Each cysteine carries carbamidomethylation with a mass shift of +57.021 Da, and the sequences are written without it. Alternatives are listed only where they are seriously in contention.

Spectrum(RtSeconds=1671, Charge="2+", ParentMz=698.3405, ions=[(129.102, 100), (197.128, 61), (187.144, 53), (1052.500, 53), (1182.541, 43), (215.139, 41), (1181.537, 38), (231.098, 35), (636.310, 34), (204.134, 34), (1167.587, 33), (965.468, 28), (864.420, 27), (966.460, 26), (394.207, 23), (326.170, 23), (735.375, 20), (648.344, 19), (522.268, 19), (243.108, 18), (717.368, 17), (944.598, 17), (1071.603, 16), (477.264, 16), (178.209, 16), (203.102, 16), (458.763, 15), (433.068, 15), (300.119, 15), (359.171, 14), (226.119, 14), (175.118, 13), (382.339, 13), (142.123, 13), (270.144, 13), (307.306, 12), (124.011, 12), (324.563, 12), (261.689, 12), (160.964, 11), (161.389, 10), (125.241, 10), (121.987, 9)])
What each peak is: y2 at 204.134; y3 at 394.207; y4 at 522.268; y5 at 636.310; y6 at 735.375; y7 at 864.420; y8 at 965.468; y9 at 1052.500; y10 at 1181.537; b2 at 215.139; y1-H2O at 129.102; b2-H2O at 197.128; b3-H2O at 326.170; a2 at 187.144; int. TE-CO at 203.102; int. TE at 231.098; int. NQ at 243.108; y10 isotope at 1182.541
Best match: LTESTEVNQW(+3.99)GK
Assignment confidence: 0.90
Mods: oxidation to kynurenine on W10 | Elemental formula: C59H94N16O23 | Precursor mass error: -0.9 ppm | Explained intensity: 64% | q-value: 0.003 | From protein: GCN5-related N-acetyltransferase (Fjoh_2015, A5FIB9) | Position in protein: 283-294 | Protein's organism: Flavobacterium johnsoniae | Precursor neutral mass: 1394.666 Da | Order not shown by the fragments: L1-T2, G11-K12

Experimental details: The material is from Flavobacterium johnsoniae UW101. Sample details: strain: UW101; extract: SDS-PAGE gel bands, trypsin digest. Proteins were cut into peptides with trypsin. For these measurements the instrument was Orbitrap Fusion Lumos.